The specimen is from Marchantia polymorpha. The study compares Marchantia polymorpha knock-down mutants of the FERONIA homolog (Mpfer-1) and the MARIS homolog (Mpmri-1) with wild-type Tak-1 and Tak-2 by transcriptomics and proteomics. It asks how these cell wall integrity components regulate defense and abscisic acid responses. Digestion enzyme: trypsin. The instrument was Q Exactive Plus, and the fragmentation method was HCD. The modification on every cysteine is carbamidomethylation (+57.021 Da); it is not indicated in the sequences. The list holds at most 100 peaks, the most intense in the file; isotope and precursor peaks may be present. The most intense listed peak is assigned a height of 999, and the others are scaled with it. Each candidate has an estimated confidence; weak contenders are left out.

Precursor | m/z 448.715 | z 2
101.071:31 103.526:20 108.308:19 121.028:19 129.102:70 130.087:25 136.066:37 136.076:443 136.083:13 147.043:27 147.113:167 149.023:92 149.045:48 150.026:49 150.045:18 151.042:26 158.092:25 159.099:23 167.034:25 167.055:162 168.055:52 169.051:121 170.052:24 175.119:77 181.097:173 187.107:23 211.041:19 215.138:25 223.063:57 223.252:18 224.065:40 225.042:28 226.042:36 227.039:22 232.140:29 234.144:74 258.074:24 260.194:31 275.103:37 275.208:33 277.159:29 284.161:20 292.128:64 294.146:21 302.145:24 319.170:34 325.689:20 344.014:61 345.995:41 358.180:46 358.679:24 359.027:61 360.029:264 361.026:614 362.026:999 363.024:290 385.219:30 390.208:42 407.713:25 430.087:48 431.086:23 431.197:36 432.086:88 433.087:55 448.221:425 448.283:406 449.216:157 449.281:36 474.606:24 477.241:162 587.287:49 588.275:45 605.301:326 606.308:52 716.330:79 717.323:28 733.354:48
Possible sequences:
  YQQSAGSR	0.99
Modifications: none
Chemical formula: C36H57N13O14
Calculated mass: 895.4148 Da
Bond coverage: 6 of 7
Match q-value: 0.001
Source protein: SAM-dependent methyltransferase TRM5/TYW2-type domain-containing protein (AXG93_313s1240, A0A176VFY1)
Location: 291-298
Neutral mass: 895.415 Da
Stretches of unproven order: G6-S7
Fragment ions:
| m/z | ion |
|---|---|
| 101.071 | imm(Q) |
| 136.076 | imm(Y) |
| 158.092 | y1-NH3 |
| 175.119 | y1 |
| 275.103 | b2-NH3 |
| 292.128 | b2 |
| 294.146 | y6-H2O++ |
| 302.145 | y3-NH3 |
| 319.170 | y3 |
| 358.180 | y7-H2O++ |
| 358.679 | y7-H2O++ isotope |
| 390.208 | y4 |
| 477.241 | y5 |
| 587.287 | y6-H2O |
| 588.275 | y6-NH3 |
| 605.301 | y6 |
| 606.308 | y6 isotope |
| 716.330 | y7-NH3 |
| 733.354 | y7 |